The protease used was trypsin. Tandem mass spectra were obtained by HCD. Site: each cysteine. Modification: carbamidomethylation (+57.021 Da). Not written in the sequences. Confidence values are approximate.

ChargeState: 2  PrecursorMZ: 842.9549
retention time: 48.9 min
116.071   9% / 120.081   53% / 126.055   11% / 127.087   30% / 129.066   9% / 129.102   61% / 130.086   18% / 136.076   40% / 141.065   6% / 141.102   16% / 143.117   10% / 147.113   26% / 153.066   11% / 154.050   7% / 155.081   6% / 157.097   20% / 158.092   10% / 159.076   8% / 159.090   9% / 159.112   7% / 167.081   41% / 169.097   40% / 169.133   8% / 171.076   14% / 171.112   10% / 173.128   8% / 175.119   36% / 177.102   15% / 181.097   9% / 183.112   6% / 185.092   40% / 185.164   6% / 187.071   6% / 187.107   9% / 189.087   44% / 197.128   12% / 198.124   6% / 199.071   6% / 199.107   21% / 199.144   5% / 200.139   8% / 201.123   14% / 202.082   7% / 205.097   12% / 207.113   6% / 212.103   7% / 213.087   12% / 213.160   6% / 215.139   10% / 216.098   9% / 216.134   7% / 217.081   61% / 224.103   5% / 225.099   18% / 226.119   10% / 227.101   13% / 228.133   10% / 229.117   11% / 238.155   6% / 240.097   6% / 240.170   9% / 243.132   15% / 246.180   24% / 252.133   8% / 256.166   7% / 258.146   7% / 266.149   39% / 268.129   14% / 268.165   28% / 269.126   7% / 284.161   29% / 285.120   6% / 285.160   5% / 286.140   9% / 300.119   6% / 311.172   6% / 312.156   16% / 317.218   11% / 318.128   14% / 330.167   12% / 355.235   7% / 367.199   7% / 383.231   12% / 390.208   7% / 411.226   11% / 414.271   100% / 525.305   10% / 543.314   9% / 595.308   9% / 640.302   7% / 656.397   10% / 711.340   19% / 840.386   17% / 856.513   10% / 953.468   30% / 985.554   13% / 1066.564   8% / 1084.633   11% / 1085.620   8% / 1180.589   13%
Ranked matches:
* SETPSVVETVLEPAVK 99%
Modifications: none
Formula: C74H125N17O27
Monoisotopic mass: 1683.8931 Da
Mass error: +1.3 ppm
Matched intensity: 39%
Backbone bonds with an ion: 11 of 15
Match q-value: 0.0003
Precursor neutral mass: 1683.895 Da
Residues the ladder does not order: S1-E2, P4-V6, T9-V10
Marked peaks: {"129.102": "y1-H2O", "130.086": "y1-NH3", "147.113": "y1", "189.087": "a2", "199.071": "b2-H2O", "217.081": "b2", "246.180": "y2", "266.149": "internal PSV-H2O", "268.129": "internal TPS-H2O", "268.165": "internal PAV", "284.161": "internal PSV", "286.140": "internal TPS", "300.119": "b3-H2O", "312.156": "internal VET-H2O", "317.218": "y3", "318.128": "b3", "330.167": "internal VET", "383.231": "internal PSVV", "411.226": "internal LEPA", "414.271": "y4", "525.305": "y5-H2O", "543.314": "y5", "656.397": "y6", "856.513": "y8", "985.554": "y9", "1084.633": "y10"}